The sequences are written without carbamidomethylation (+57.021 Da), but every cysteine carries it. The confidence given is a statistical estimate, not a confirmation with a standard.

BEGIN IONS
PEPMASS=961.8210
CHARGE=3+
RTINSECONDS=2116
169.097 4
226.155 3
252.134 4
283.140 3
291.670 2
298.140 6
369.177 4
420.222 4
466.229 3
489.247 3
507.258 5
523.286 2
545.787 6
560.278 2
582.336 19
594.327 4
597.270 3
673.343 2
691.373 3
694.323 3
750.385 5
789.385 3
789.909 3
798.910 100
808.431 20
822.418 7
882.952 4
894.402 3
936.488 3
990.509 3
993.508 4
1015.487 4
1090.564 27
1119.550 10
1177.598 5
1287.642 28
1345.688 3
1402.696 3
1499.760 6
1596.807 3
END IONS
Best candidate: PKPAEAPMPAEPAPPGPASPGGAPEPPAAAR
ID confidence: 0.99
Competing matches: -
Mods: none; Error: +0.9 ppm; Bond coverage: 17 of 30; Organism: Homo sapiens
Fragment assignments: 798.910: y18++, 1287.642: b13, 1090.564: y12, 808.431: y8, 582.336: y6, 1119.550: b11, 822.418: b8, 1499.760: y17, 298.140: int PAE, 545.787: y12++, 1177.598: y13, 507.258: int PPGPAS, 750.385: y17++, 594.327: b6, 882.952: y20++, 420.222: int PAPPG, 169.097: int PA, 369.177: int PAEA, 993.508: y11, 252.134: int PPG, 1345.688: y15, 789.909: y18-H2O++, 1596.807: y18, 466.229: int PAEAP, 283.140: int PGGA, 597.270: int PAEAPM, 1402.696: y16, 226.155: b2, 990.509: b10, 936.488: y10, 691.373: b7, 291.670: y6++, 523.286: b5, 673.343: y15++, 560.278: b11++

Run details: Biological source: Homo sapiens. How were the ions fragmented? By HCD.